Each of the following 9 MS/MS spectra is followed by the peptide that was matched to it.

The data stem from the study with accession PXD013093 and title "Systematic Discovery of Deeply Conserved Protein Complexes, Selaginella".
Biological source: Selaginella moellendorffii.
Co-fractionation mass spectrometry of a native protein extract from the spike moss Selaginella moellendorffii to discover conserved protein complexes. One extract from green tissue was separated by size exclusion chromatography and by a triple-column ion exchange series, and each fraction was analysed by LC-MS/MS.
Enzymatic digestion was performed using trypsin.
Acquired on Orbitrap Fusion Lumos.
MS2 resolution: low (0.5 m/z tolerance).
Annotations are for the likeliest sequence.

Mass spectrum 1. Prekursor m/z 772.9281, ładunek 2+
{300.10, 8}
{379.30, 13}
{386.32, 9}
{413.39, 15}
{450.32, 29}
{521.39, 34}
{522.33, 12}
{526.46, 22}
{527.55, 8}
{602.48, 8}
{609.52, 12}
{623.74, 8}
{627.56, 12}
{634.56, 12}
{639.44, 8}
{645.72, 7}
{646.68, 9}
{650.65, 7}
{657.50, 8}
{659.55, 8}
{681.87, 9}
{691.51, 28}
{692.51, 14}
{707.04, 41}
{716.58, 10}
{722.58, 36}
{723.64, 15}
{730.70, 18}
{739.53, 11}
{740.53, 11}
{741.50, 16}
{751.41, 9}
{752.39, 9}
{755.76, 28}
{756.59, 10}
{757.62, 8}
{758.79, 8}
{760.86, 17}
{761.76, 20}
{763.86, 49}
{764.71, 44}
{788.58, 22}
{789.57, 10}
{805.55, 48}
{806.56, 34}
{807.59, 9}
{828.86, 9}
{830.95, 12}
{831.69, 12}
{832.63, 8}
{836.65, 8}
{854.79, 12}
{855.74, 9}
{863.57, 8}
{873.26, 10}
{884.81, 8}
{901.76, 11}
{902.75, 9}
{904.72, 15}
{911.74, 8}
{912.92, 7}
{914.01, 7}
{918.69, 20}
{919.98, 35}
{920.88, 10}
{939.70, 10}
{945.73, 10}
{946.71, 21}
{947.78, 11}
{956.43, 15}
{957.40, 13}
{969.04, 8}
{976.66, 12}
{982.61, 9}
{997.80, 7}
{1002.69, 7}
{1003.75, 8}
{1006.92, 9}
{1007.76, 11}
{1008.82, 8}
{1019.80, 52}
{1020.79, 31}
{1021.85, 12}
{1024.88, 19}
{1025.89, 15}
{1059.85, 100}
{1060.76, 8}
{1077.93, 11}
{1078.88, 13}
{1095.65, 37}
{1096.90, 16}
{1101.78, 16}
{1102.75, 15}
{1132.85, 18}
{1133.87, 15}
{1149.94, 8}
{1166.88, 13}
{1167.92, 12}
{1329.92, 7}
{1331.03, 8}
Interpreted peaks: y3 +GM[Oxidation]R = 379.30; y4 +A = 450.32; y5 +A = 521.39; y6 +I = 634.56; y7 +G = 691.51; y8 +N = 805.55; y9 +I = 918.69; y10 +T = 1019.80; y11 +I = 1132.85; y12(2+) +L = 623.74; b4 = 413.39; b5 +I = 526.46; b6 +T = 627.56; b7 +I = 740.53; b9 +NG = 911.74; b10 +I = 1024.88; b11 +A = 1095.65; b12 +A = 1166.88; y10-NH3 = 1002.69; b6-H2O = 609.52; b7-H2O = 722.58; b8-H2O = 836.65; b10-NH3 = 1007.76; b12-NH3 = 1149.94; prec-H2O(2+) = 763.86; y5 13C = 522.33; b5 13C = 527.55; y7 13C = 692.51; b7-H2O 13C = 723.64; b10-NH3 13C = 1008.82; y10 13C = 1020.79; b10 13C = 1025.89; y11 13C = 1133.87; b12 13C = 1167.92
Sequence: DALLITINGIAAGM[Oxidation]R
Estimated confidence: 0.99
Runners-up: nothing close
Chemical formula: C66H117N19O21S
Mass error: +1.6 ppm
Precursor neutral mass: 1543.842 Da

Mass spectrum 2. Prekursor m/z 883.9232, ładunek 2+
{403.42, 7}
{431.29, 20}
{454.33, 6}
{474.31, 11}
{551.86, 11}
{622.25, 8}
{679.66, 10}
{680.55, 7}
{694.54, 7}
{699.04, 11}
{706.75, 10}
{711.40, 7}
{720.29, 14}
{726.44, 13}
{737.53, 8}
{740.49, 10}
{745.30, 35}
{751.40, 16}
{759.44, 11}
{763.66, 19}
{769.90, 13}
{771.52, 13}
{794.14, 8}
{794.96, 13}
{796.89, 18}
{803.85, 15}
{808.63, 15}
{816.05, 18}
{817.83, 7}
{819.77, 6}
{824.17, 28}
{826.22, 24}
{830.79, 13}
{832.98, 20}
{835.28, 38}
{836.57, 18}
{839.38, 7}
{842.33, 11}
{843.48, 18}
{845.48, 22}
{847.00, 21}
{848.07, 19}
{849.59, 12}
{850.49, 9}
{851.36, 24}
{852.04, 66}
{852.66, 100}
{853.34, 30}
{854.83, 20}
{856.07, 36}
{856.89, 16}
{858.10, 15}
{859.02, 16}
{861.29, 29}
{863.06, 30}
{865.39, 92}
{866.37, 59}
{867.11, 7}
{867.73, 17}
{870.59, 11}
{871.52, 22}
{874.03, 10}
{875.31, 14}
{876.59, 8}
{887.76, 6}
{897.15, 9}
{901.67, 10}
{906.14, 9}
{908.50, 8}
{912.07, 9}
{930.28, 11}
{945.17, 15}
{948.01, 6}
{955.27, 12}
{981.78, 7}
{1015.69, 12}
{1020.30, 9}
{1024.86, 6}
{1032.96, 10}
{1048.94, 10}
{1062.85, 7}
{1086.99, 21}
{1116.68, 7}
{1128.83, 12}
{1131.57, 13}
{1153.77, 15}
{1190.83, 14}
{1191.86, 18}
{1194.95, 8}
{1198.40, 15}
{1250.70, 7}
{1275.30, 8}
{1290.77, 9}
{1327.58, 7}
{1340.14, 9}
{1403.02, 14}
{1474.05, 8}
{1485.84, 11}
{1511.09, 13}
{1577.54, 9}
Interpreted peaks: y7 = 861.29; y12(2+) = 699.04; y7-H2O = 843.48; y10-H2O = 1250.70
Sequence: LTVGGADEYRQPDAM[Oxidation]K
Estimated confidence: 0.90
Runners-up: nothing close
Chemical formula: C74H119N21O27S
Mass error: +0.8 ppm
Precursor neutral mass: 1765.832 Da

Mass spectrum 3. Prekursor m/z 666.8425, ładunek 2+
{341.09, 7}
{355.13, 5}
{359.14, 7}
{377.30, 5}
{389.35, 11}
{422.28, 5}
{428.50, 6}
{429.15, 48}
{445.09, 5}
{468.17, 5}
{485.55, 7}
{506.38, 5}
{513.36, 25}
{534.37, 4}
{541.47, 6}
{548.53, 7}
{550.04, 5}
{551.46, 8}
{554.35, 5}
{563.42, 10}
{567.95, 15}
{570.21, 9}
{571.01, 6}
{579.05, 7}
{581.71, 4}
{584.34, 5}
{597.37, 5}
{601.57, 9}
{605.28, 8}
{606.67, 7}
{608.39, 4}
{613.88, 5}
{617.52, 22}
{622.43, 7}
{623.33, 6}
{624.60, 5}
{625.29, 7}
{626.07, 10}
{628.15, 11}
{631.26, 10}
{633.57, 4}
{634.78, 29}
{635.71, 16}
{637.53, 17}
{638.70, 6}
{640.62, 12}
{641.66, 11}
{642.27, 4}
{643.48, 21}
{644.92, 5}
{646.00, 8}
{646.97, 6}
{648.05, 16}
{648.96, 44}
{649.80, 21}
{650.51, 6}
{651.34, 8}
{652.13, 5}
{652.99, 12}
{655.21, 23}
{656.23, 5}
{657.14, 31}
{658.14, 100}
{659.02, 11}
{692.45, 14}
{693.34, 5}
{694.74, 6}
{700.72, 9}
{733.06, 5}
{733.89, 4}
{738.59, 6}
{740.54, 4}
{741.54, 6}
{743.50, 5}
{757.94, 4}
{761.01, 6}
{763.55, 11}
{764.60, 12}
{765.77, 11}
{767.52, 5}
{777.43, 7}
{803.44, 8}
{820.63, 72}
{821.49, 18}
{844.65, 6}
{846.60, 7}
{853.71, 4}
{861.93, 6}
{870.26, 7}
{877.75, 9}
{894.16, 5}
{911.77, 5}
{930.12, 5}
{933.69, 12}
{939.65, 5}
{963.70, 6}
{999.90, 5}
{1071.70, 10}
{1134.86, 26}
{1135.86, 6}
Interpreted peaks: y3 +DSR = 377.30; y5 +DI = 605.28; y6 +S = 692.45; y7 +A = 763.55; y8 +G = 820.63; y9 +L = 933.69; y11 +SN = 1134.86; y11(2+) = 567.95; y12(2+) +V = 617.52; b5 = 513.36; b11 = 1071.70; b7-NH3 = 624.60; b10-NH3 = 939.65; a5 = 485.55; prec-H2O(2+) = 658.14; y6 13C = 693.34; y8 13C = 821.49; y11 13C = 1135.86
Sequence: VVSNLGASDIDSR
Estimated confidence: 0.99
Runners-up: nothing close
Chemical formula: C54H93N17O22
Mass error: +1.8 ppm
Precursor neutral mass: 1331.670 Da

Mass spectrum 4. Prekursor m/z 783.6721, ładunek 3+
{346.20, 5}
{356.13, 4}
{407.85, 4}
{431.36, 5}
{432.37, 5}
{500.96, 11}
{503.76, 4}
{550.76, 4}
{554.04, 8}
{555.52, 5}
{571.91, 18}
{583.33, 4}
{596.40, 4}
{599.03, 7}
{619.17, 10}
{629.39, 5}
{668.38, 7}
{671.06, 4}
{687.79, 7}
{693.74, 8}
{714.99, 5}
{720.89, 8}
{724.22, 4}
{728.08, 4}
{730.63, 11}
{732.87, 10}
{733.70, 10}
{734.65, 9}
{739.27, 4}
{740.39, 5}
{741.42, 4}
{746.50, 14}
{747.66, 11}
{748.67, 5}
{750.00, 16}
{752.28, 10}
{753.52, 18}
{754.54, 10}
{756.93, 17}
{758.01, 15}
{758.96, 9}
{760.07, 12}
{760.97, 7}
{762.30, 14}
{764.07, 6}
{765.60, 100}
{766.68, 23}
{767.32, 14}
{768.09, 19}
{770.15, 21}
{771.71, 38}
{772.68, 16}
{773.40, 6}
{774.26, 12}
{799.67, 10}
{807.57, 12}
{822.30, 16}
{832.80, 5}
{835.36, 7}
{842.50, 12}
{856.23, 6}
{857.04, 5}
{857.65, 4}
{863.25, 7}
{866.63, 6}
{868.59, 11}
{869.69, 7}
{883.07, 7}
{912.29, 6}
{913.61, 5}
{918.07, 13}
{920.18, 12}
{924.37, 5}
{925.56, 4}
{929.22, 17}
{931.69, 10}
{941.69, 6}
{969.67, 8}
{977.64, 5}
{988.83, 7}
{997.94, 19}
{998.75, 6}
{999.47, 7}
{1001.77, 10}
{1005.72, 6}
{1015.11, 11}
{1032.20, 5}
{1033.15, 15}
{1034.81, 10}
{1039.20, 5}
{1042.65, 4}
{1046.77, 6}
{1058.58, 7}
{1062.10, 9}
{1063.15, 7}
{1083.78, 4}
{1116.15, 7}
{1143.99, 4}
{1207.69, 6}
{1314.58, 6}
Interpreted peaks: y7 = 868.59; y9(2+) +HH = 571.91; y10(2+) +D = 629.39; y13(2+) +PED = 799.67; y15(2+) +EE = 929.22; y17(2+) +AH = 1033.15; b3 +FHA = 356.13; y7 13C = 869.69
Sequence: FHAHEEPEDDHHHLADQER
Estimated confidence: 0.90
Runners-up: nothing close
Chemical formula: C99H137N33O35
Mass error: -0.4 ppm
Precursor neutral mass: 2347.994 Da

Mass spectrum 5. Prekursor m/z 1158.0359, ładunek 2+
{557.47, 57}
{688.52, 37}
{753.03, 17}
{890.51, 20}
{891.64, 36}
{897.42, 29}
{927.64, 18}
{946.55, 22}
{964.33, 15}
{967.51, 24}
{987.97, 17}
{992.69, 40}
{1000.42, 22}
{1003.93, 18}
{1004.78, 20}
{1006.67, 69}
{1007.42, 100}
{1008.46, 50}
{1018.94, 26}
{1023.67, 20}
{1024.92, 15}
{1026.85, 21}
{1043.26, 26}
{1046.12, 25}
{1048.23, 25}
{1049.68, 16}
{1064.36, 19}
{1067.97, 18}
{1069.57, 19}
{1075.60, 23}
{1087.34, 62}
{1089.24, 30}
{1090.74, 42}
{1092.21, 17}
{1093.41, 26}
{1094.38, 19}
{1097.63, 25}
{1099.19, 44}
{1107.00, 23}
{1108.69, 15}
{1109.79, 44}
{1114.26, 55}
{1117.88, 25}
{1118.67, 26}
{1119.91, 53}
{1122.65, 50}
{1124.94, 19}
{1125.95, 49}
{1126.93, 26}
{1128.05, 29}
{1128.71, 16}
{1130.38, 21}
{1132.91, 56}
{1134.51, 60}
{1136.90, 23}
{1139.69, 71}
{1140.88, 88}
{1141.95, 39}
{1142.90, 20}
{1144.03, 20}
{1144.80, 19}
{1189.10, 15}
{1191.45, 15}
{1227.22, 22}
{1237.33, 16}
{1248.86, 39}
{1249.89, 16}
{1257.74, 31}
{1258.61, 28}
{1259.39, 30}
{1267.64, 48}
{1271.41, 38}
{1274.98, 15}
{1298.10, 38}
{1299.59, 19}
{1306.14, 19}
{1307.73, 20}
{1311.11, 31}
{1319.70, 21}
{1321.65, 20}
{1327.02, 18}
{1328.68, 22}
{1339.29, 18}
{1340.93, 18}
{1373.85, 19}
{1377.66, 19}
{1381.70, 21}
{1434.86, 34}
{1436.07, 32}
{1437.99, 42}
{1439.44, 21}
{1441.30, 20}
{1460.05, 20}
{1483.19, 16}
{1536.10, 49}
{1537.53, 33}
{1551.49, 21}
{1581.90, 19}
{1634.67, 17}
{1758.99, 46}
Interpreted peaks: y5 = 557.47; y6 +M = 688.52; y9 +TSQ = 1004.78; y10 +D = 1119.91; y11 +E = 1248.86; y12 +W = 1434.86; y13 +T = 1536.10; b15 = 1758.99; b9-H2O = 1049.68; y11 13C = 1249.89
Sequence: SSTNYNLTWEDTSQMPATLR
Estimated confidence: 0.90
Runners-up: nothing close
Chemical formula: C98H151N27O36S
Mass error: +1.6 ppm
Precursor neutral mass: 2314.057 Da

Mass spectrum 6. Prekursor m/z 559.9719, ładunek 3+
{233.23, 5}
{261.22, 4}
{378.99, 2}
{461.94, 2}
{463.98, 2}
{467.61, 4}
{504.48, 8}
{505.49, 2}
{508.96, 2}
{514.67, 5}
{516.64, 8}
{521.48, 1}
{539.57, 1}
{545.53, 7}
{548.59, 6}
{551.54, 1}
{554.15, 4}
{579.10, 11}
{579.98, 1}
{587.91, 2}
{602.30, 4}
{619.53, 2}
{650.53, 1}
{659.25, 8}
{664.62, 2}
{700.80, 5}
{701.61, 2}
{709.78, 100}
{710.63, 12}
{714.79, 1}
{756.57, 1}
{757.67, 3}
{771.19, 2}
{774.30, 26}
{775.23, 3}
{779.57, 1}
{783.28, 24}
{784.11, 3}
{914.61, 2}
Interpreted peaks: y4 = 504.48; y9(2+) = 545.53; y11(2+) +NL = 659.25; y13(2+) +FT = 783.28; b2 +IF = 261.22; b10-H2O(2+) = 579.10; a2 = 233.23; y13-H2O(3+) or y13-NH3(3+) = 516.64; b12(2+) or y12(2+) = 709.78; y13-H2O(2+) or y13-NH3(2+) = 774.30; prec-H2O(3+) = 554.15; y4 13C = 505.49
Sequence: IFTNLYGIHDPFLK
Estimated confidence: 0.99
Runners-up: nothing close
Chemical formula: C82H120N18O20
Mass error: +0.7 ppm
Precursor neutral mass: 1676.894 Da

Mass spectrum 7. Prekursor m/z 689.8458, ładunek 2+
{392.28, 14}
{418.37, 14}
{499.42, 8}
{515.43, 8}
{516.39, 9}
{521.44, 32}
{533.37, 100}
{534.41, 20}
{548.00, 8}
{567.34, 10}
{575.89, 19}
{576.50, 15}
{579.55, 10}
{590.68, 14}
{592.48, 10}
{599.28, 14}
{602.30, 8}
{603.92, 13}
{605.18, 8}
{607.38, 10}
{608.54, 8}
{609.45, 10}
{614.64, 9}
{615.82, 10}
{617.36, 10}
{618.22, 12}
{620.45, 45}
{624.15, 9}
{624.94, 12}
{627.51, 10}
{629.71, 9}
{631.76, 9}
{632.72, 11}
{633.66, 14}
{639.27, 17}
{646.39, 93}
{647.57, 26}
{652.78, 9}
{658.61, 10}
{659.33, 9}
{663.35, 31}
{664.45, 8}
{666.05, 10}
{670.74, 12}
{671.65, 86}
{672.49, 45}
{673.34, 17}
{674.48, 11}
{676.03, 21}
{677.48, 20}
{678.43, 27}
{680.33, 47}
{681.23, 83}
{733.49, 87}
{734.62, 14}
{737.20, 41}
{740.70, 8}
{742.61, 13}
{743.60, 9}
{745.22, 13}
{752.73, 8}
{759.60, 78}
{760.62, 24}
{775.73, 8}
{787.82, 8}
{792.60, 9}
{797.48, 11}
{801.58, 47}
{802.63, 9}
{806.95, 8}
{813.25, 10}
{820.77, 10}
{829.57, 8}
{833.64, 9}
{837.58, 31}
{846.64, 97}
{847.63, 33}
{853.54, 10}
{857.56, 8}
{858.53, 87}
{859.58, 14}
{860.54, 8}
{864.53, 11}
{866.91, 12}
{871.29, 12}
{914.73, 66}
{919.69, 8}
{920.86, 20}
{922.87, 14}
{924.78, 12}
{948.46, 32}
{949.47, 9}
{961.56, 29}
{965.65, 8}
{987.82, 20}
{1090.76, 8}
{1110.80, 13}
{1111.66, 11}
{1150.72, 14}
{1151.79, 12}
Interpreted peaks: y3 +ENR = 418.37; y4 +D = 533.37; y5 +L = 646.39; y6 +L = 759.60; y7 +V = 858.53; y9 +YE = 1150.72; b3 +DLY = 392.28; b4 +E = 521.44; b5 +V = 620.45; b6 +L = 733.49; b7 +L = 846.64; b8 +D = 961.56; b9 +E = 1090.76; b5-H2O = 602.30; prec-H2O(2+) = 681.23; y4 13C = 534.41; y5 13C = 647.57; b6 13C = 734.62; y6 13C = 760.62; b7 13C = 847.63; y7 13C = 859.58; y9 13C = 1151.79
Sequence: DLYEVLLDENR
Estimated confidence: 0.99
Runners-up: nothing close
Chemical formula: C60H95N15O22
Mass error: -0.4 ppm
Precursor neutral mass: 1377.677 Da

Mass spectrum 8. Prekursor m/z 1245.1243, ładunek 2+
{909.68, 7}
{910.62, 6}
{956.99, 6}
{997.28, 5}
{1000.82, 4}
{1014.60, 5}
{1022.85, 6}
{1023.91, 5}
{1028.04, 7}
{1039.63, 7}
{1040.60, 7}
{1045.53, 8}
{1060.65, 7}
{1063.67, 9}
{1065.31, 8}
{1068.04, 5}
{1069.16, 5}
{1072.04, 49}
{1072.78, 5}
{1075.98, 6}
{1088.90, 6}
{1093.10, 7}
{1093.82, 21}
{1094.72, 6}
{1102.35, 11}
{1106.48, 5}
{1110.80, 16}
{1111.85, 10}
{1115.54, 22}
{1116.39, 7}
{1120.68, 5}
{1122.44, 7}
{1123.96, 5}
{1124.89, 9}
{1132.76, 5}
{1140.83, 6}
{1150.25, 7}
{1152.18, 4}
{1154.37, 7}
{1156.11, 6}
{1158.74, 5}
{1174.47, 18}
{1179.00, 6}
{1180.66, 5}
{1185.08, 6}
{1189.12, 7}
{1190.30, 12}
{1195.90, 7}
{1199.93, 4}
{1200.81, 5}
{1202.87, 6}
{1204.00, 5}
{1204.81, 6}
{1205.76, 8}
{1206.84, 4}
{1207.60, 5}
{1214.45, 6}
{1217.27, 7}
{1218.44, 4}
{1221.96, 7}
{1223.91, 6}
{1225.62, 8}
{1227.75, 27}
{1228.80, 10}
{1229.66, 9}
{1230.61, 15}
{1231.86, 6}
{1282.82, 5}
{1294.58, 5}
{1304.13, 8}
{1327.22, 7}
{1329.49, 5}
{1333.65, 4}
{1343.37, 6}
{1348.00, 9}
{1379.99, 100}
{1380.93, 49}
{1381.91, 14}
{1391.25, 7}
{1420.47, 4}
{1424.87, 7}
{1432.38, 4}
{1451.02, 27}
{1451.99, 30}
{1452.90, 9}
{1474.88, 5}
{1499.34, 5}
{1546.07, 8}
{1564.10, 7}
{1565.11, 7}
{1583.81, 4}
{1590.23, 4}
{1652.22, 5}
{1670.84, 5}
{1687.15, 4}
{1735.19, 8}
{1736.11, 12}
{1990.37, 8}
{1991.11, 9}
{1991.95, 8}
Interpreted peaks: y9 = 1124.89; y10 +A = 1195.90; y11 +S = 1282.82; y12 +P = 1379.99; y13 +A = 1451.02; y14 +L = 1564.10; y16 +GN = 1735.19; y20(2+) = 1115.54; b9 = 1039.63; b10 +A = 1110.80; y14-H2O = 1546.07; b8-NH3 = 909.68; b9-NH3 = 1022.85; b10-NH3 = 1093.82; b13-H2O = 1348.00; b10-NH3 13C = 1094.72; b10 13C = 1111.85; y12 13C = 1380.93; y13 13C = 1451.99; y14 13C = 1565.11
Sequence: FLSPYFGNLAPSATEEFQFPVK
Estimated confidence: 0.90
Runners-up: nothing close
Chemical formula: C120H169N25O33
Mass error: +1.0 ppm
Precursor neutral mass: 2488.234 Da

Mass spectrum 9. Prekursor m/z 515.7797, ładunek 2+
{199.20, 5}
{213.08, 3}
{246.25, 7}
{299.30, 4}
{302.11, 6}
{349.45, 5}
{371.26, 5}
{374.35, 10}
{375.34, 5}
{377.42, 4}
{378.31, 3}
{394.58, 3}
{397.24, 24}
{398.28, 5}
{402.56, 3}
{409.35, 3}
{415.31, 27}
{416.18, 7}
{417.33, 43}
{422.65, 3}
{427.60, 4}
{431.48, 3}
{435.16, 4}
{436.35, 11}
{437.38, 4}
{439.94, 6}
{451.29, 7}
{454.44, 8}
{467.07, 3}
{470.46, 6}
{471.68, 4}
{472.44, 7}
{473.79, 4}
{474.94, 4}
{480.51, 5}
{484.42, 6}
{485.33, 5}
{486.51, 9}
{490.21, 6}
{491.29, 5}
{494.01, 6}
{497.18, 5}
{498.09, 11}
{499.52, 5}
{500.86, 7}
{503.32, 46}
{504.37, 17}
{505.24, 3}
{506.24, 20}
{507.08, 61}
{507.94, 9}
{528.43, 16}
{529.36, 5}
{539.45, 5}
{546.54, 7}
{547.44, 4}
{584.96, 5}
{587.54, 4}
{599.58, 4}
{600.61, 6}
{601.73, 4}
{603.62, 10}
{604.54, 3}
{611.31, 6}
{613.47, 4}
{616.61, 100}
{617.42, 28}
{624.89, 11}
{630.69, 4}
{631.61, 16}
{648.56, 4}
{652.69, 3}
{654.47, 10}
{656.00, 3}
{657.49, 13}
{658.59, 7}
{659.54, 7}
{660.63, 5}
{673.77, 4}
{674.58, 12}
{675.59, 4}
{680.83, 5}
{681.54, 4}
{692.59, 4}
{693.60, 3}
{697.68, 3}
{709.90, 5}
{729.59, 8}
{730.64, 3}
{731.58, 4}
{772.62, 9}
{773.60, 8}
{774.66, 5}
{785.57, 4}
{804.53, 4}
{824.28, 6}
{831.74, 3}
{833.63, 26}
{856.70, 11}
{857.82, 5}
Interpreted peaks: y2 +AR = 246.25; y3 +Q = 374.35; y4 +E = 503.32; y5 +L = 616.61; y6 +L = 729.59; b4 = 415.31; b5 +L = 528.43; b6 +E = 657.49; b7 +Q = 785.57; b8 +A = 856.70; b4-H2O = 397.24; prec-H2O(2+) = 507.08; b4-H2O 13C = 398.28; b4 13C = 416.18; y4 13C = 504.37; b5 13C = 529.36; y5 13C = 617.42; b6 13C = 658.59; y6 13C = 730.64; b8 13C = 857.82
Sequence: [Acetyl]-SATLLEQAR
Estimated confidence: 0.99
Runners-up: nothing close
Chemical formula: C43H75N13O16
Mass error: -0.6 ppm
Precursor neutral mass: 1029.545 Da